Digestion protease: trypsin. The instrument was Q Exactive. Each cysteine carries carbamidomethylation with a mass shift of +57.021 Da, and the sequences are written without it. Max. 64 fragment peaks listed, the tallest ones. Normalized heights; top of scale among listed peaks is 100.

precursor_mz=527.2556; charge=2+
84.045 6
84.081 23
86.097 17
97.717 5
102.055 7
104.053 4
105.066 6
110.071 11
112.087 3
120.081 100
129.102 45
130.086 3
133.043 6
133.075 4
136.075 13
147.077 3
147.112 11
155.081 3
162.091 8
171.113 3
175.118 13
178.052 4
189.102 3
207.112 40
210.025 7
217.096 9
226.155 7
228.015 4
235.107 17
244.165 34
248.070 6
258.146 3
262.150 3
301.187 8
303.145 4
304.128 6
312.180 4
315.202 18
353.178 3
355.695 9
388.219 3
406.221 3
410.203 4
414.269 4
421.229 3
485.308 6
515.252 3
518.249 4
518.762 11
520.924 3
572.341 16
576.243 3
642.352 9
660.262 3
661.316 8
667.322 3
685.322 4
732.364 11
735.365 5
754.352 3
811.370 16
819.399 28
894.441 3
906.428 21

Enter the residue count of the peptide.
10 amino acid residues.

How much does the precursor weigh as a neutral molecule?
With 1.00728 as the proton mass, (m/z − 1.00728) × 2 = 1052.497 Da.

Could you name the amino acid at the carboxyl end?
It is lysine (K).

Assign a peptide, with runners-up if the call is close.
FSSCSAVAPK (confidence 99%)

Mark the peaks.
- 120.08: Imm-F
- 129.10: y1-H2O+
- 207.11: a2+
- 244.17: y2+
- 819.40: y8+
- 84.08: Imm-K-NH3
- 906.43: y9+
- 315.20: y3+
- 235.11: b2+
- 572.34: y6+
- 147.11: y1+
- 732.36: y7+
- 217.10: b2-H2O+
- 226.16: y2-H2O+
- 485.31: y5+
- 304.13: b3-H2O+
- 133.04: Imm-C(cam)
- 248.07: internal SC
- 518.25: p-H2O++
- 414.27: y4+
- 410.20: y8++
- 258.15: internal SAV
- 130.09: y1-NH3+
- 171.11: internal AV

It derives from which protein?
Keratin, type II cuticular Hb5 (KRT85, P78386, Homo sapiens), residues 18 to 27 (shared; other genes: 1).

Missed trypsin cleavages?
Missed cleavages: none.

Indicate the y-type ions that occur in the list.
y1, y2, y3, y4, y5, y6, y7, y8 and y9.

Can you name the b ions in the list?
b2.